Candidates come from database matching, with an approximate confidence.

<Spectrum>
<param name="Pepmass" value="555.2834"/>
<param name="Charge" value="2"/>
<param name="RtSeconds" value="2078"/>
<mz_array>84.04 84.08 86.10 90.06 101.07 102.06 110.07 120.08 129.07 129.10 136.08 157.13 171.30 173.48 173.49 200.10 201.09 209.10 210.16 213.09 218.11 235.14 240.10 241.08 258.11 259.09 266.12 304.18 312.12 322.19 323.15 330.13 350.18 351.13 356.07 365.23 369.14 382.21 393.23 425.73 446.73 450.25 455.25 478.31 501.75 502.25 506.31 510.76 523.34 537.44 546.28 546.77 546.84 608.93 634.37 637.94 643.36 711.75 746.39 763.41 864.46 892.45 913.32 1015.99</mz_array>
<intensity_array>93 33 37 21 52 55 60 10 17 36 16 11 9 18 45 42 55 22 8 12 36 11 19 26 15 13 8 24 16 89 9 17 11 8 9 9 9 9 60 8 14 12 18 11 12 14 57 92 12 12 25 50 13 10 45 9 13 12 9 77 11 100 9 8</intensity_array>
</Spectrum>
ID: ALHALQEEQA
Estimated confidence: very strong
Modified residues: none | Molecular formula: C47H76N14O17 | Theoretical neutral mass: 1108.5513 Da | Mass error: +0.9 ppm | Precursor neutral mass: 1108.552 Da | Stretches of unproven order: A1-H3
Peaks accounted for: 892.45 -> b8 | 84.04 -> imm(E-H2O) | 510.76 -> b9++ | 322.19 -> b3 | 763.41 -> b7 | 393.23 -> b4 | 110.07 -> imm(H) | 506.31 -> b5 | 201.09 -> y2-NH3 | 102.06 -> imm(E) | 101.07 -> imm(Q) | 546.77 -> precursor-NH3++ | 634.37 -> b6 | 200.10 -> y2-H2O | 86.10 -> imm(L/I) | 218.11 -> y2 | 241.08 -> int. EE-H2O | 546.28 -> precursor-H2O++ | 304.18 -> b3-H2O | 209.10 -> int. HA | 90.06 -> y1 | 240.10 -> int. QE-H2O | 330.13 -> y3-NH3 | 258.11 -> int. QE | 446.73 -> b8++ | 502.25 -> b9-NH3++ | 259.09 -> int. EE | 450.25 -> int. HALQ | 501.75 -> b9-H2O++ | 478.31 -> a5 | 864.46 -> a8 | 157.13 -> a2 | 382.21 -> b7++ | 365.23 -> a4 | 746.39 -> b7-NH3

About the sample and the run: Source species: Homo sapiens. Experimental condition: run type: fraction series; strain: SK-N-MC expressing HLA-A*02:01; material: cells; health: Ewing sarcoma; treatment: interferon gamma; dose: 100 IU/mL; time: 24 h; extract: HLA class I peptides (bb7.2 immunoprecipitation); fraction: 2. The peptides went into the measurement without being digested by a protease. The fragmentation method was HCD, and the measurements were made on Orbitrap Fusion.